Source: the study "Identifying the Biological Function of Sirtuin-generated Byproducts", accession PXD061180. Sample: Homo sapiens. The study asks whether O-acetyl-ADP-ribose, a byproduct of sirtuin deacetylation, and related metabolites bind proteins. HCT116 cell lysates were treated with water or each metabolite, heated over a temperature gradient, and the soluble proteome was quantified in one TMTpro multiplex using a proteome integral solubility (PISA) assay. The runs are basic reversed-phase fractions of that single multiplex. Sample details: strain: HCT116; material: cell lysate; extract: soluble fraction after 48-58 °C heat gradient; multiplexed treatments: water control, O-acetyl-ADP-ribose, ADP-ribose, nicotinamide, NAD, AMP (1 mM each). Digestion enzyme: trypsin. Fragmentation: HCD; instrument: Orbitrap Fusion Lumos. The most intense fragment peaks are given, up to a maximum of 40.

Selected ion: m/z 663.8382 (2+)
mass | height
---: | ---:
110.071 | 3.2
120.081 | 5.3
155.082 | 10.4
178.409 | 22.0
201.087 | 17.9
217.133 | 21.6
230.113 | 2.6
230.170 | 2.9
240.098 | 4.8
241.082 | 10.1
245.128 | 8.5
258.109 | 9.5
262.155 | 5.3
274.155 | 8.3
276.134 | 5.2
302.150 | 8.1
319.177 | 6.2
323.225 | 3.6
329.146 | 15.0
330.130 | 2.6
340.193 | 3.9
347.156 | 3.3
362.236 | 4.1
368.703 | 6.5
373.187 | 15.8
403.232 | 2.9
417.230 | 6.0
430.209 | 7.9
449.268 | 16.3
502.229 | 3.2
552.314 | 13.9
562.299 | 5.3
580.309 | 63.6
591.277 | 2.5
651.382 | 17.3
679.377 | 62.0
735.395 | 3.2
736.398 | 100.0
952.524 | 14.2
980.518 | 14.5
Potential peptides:
#1 (+304.21)-GSMVGPFQEA, 0.99
PTMs: a TMTpro tag on the N-terminus
Elemental formula: C52[13C]7H92N12[15N]2O18S
Calculated mass: 1325.6610 Da
Mass error: +0.6 ppm
Matched intensity: 84%
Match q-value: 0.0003
Neutral mass: 1325.662 Da
Peak labels:
120.081,imm F
155.082,GP internal
201.087,y2-H2O
217.133,PF-CO internal
230.113,QE-CO internal
240.098,QE-H2O internal
245.128,PF internal
258.109,QE internal
276.134,FQ internal
302.150,GPF internal
329.146,y3-H2O
330.130,y3-NH3
347.156,y3
362.236,b1
373.187,PFQ internal
430.209,GPFQ internal
449.268,b2
502.229,PFQE internal
552.314,a3
562.299,b3-H2O
580.309,b3
591.277,y5
651.382,a4
679.377,b4
736.398,b5
952.524,a7
980.518,b7